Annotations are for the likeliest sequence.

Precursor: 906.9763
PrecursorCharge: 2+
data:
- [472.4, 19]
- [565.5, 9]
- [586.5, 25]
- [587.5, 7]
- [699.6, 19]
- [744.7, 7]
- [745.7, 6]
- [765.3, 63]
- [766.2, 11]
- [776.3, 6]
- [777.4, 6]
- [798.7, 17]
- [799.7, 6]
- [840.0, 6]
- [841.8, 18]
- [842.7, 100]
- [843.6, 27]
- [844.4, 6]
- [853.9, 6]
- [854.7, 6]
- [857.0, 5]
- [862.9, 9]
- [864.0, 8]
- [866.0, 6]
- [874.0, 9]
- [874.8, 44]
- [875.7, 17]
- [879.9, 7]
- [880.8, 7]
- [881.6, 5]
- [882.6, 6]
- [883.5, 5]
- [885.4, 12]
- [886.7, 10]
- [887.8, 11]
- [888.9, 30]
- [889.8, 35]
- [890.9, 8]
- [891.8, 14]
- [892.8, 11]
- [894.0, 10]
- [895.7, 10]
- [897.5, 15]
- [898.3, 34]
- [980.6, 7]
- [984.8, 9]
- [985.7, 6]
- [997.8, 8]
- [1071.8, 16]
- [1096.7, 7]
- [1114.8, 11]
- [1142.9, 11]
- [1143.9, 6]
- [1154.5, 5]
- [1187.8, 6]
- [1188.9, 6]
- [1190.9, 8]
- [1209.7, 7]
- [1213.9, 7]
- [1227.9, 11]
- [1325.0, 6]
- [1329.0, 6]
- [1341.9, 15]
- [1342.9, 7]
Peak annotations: y4 = 472.4, y5 = 586.5, y5 M+1 = 587.5, y6 = 699.6, y7 = 798.7, y7 M+1 = 799.7, parent-H2O²⁺ = 898.3, y9 = 984.8, y9 M+1 = 985.7, b10-H2O = 997.8, y10 = 1071.8, b11-H2O = 1096.7, b11 = 1114.8, y11 = 1142.9, y11 M+1 = 1143.9, b12-H2O = 1209.7, b12 = 1227.9, b13-NH3 = 1325.0, y13 = 1329.0, b13 = 1341.9, b13 M+1 = 1342.9
Likeliest peptide: QVQEGEASSVVLNPSIR (very high)
Molecular formula: C76H129N23O28; Calculated monoisotopic mass: 1811.9377 Da; Error: +0.2 ppm; Species: Selaginella moellendorffii; Measured neutral mass: 1811.938 Da; Termini: one end was not made by the enzyme

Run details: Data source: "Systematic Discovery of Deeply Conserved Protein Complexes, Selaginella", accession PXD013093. The sample is from Selaginella moellendorffii. Conditions of this sample: run type: fraction series; material: green tissue; extract: native protein extract, size exclusion chromatography; fraction: SEC fraction 26. The peptides come from proteins digested with trypsin. The mass spectrometer used for acquisition was Orbitrap Fusion Lumos. Fragments were measured at unit resolution, so match them within 0.5 m/z.